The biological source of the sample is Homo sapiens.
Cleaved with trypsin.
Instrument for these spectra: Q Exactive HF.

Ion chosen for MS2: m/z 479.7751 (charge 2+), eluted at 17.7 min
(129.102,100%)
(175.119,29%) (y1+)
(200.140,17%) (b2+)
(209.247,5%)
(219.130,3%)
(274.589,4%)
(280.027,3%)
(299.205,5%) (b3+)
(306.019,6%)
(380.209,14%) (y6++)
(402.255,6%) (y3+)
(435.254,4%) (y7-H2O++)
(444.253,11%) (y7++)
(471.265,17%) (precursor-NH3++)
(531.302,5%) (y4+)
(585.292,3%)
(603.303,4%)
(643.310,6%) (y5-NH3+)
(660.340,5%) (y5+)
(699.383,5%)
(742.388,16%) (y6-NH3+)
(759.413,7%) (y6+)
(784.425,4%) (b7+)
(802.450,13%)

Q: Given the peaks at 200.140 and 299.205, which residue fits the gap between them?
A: Measured gap 99.065 versus residue mass 99.068: a match to valine (V).

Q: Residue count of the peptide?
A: The peptide is 8 residues long.

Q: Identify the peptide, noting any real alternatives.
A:
- AKVEEARR [secure, 99%]

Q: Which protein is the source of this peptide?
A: Plectin (PLEC, Q15149), residues 2153 to 2160.

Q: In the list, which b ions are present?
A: b2, b3 and b7.

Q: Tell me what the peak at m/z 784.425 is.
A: m/z 784.425, ion b7+, the first 7 residues (AKVEEAR), charge 1+.

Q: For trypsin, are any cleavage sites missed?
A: The sequence shows 2: after K2 and R7.